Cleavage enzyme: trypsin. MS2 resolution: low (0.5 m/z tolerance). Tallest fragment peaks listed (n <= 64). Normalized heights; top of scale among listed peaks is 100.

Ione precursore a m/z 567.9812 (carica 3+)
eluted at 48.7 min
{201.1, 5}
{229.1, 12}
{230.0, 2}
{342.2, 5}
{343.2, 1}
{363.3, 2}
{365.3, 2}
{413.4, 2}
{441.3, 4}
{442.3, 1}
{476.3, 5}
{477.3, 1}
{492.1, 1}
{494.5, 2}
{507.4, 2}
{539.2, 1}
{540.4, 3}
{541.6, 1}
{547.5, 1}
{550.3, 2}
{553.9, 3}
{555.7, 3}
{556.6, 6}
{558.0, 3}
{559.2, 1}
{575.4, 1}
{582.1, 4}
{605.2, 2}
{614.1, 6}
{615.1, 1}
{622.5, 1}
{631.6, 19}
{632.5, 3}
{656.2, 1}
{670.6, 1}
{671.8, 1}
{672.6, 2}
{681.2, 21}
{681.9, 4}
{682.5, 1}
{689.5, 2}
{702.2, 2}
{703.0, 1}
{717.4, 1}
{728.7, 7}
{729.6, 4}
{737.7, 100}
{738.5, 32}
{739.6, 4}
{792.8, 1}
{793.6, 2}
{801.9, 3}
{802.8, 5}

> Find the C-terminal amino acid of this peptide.
Lysine (K).

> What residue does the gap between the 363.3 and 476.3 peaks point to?
Observed 113.0, residue mass 113.1, matched to leucine or isoleucine (L/I).

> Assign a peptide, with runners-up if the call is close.
VELVVKEDTNVLSEK (0.99)

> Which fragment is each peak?
363.3	y3
476.3	y4
582.1	y10 2+
631.6	y11 2+
681.2	y12 2+
737.7	y13 2+
801.9	y14 2+
229.1	b2
342.2	b3
441.3	b4
540.4	b5
507.4	b9 2+
614.1	b11 2+
201.1	a2
442.3	b4 isotope
477.3	y4 isotope